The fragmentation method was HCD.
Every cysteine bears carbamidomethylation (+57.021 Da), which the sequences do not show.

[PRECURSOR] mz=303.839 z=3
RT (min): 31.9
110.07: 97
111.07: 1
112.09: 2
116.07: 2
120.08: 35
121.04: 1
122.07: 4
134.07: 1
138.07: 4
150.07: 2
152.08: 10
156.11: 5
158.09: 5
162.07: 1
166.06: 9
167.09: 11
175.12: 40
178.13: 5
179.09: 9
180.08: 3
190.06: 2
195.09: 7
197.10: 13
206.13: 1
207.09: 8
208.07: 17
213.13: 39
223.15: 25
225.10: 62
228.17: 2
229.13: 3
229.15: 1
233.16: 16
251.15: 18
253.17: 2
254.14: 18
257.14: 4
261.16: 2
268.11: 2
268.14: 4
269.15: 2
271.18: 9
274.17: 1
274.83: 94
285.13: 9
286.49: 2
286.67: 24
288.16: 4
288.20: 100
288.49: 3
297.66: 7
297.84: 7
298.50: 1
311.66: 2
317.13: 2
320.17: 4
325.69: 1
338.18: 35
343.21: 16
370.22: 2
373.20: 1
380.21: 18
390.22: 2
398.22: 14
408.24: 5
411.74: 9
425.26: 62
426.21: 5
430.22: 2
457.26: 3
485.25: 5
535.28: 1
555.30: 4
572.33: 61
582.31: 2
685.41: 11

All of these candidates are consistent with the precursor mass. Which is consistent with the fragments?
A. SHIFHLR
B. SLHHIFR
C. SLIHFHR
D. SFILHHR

Candidate A: SHIFHLR.

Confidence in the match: confident, 99%
Peak assignments: immonium H 110.07; immonium R-NH3 112.09; immonium F 120.08; y1-NH3 158.09; y1 175.12; a2 197.10; b2-H2O 207.09; y3++ 213.13; HI-CO internal 223.15; b2 225.10; IF-CO internal 233.16; HI internal 251.15; FH-CO internal 257.14; IF internal 261.16; y2-NH3 271.18; y6+++ 274.83; FH internal 285.13; y4++ 286.67; y2 288.20; p-H2O+++ 297.84; b5++ 311.66; b3-H2O 320.17; b3 338.18; y5++ 343.21; HIF internal 398.22; y3-NH3 408.24; y6++ 411.74; y3 425.26; a4 457.26; b4 485.25; HIFH internal 535.28; y4-NH3 555.30; y4 572.33; y5 685.41